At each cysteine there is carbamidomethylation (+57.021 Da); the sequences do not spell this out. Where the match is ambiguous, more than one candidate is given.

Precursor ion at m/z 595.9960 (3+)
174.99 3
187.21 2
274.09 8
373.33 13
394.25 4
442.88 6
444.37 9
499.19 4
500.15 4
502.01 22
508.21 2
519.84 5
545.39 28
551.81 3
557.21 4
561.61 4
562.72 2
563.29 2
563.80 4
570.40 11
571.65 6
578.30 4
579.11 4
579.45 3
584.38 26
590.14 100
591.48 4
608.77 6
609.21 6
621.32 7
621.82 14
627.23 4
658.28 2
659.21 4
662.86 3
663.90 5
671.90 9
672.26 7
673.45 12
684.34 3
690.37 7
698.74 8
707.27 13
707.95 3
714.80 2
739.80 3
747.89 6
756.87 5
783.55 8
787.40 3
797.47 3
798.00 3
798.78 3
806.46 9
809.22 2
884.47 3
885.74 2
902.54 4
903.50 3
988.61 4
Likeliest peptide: GKVDAVNVTDNQTAVVR, almost certain
Mass error: +15.7 ppm
Cleavages seen: 10 of 16
Protein match: Methylenetetrahydrofolate reductase (DSCW_42070, A0A5K7Z7R8)
Position in protein: 47-63
Precursor neutral mass: 1784.966 Da
Order not shown by the fragments: G1-V6, D10-N11
Explained peaks:
y3++: 187.21
y2: 274.09
y3: 373.33
y4: 444.37
y5: 545.39
y10++: 551.81
b6: 570.40
p-H2O+++: 590.14
b13++: 671.90
y6: 673.45
b7: 684.34
b14-H2O++ or b14-NH3++: 698.74
b14++: 707.27
b8: 783.55
b16++: 806.46
y8: 902.54
y8 isotope: 903.50

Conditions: The sample originates from Desulfosarcina variabilis str. Montpellier. Conditions of this sample: strain: 3be13; material: cell pellet. Protein digestion was performed with trypsin. The measurements were made on Bruker Daltonics amaZon series. Fragment tolerance: 0.5 m/z.